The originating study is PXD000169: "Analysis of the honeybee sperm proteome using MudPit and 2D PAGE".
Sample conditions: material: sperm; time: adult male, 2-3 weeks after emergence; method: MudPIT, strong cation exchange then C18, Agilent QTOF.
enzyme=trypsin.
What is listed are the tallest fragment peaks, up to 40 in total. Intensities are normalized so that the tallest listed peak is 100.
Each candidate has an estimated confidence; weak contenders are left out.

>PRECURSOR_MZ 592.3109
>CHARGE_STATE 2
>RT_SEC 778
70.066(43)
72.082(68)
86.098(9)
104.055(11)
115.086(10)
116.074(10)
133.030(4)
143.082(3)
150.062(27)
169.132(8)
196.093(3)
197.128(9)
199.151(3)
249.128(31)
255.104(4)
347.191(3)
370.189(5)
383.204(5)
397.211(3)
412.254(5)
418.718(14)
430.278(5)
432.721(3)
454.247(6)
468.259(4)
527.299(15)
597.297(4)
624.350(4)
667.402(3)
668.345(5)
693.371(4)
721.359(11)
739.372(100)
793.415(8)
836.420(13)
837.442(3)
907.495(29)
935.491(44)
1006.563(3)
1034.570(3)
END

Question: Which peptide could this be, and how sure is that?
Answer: AAIRDPDPVVM
Probability: 99%

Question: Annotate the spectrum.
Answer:
* 70.066 = P immonium
* 72.082 = V immonium
* 86.098 = L/I immonium
* 104.055 = M immonium
* 115.086 = a2
* 143.082 = b2
* 150.062 = y1
* 169.132 = int(PV-CO)
* 197.128 = int(PV)
* 249.128 = y2
* 370.189 = b7^2+
* 412.254 = b4
* 418.718 = b8^2+
* 468.259 = b9^2+
* 527.299 = b5
* 624.350 = b6
* 721.359 = b7-H2O
* 739.372 = b7
* 836.420 = b8
* 907.495 = a9
* 935.491 = b9
* 1006.563 = a10
* 1034.570 = b10